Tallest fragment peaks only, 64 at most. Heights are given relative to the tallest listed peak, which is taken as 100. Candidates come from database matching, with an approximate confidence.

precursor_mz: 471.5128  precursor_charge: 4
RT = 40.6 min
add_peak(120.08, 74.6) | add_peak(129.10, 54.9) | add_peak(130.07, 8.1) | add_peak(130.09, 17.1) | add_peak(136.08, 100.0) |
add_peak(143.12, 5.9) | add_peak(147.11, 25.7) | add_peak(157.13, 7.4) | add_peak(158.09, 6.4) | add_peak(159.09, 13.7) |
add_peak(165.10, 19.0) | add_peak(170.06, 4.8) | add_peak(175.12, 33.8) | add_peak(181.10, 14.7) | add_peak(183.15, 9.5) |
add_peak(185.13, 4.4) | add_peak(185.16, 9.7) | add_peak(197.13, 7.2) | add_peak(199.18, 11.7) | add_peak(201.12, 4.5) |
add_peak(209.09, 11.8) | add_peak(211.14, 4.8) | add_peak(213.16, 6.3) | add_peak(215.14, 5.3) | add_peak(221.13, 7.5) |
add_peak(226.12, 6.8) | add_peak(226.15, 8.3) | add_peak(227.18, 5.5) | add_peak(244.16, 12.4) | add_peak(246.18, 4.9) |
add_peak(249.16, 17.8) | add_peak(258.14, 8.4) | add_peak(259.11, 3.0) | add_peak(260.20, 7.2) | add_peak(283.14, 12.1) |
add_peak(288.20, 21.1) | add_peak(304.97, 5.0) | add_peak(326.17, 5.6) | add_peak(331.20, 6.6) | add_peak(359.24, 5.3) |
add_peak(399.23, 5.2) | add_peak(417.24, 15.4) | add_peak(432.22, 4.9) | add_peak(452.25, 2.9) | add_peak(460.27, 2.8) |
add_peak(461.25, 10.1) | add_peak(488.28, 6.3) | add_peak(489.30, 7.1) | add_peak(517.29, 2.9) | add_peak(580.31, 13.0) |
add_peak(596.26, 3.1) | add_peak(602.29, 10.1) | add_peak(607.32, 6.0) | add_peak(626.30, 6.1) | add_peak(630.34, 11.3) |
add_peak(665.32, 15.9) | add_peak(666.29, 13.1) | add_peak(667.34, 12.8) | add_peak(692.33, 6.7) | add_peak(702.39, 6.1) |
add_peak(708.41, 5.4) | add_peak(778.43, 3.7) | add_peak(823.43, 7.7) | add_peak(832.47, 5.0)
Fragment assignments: y1 at 175.12, y2 at 288.20, y3 at 417.24, y4 at 580.31, y5 at 708.41, y6 at 823.43, y8 2+ at 517.29, y1-NH3 at 158.09, y3-H2O at 399.23, b2-H2O at 209.09, b5-H2O at 607.32, b7-H2O at 832.47, internal PLD at 326.17, Y immonium at 136.08
Ranked matches:
  EPELRPKPLDKYELR - firm, 99%
Mods: none; Formula: C85H139N23O25; Calculated monoisotopic mass: 1882.0312 Da; Matched intensity: 31%; Cleavages seen: 7 of 14; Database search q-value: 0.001; Protein match: Histone-lysine N-methyltransferase KMT5C (Kmt5c, Q6Q783); Protein positions: 248-262; Taxon: Mus musculus

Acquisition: The sample comes from Mus musculus. Proteomic profiling of mouse male germ cells isolated at nine sub-stages of spermatogenesis, from spermatogonia through meiosis to round spermatids. Each sample's peptides were split into five high-pH fractions and each fraction was analysed three times. Sample details: material: male germ cells; fraction: fraction 3. Enzymatic digestion was performed using trypsin. The peptide ions were fragmented by HCD; the mass spectrometer was Q Exactive HF.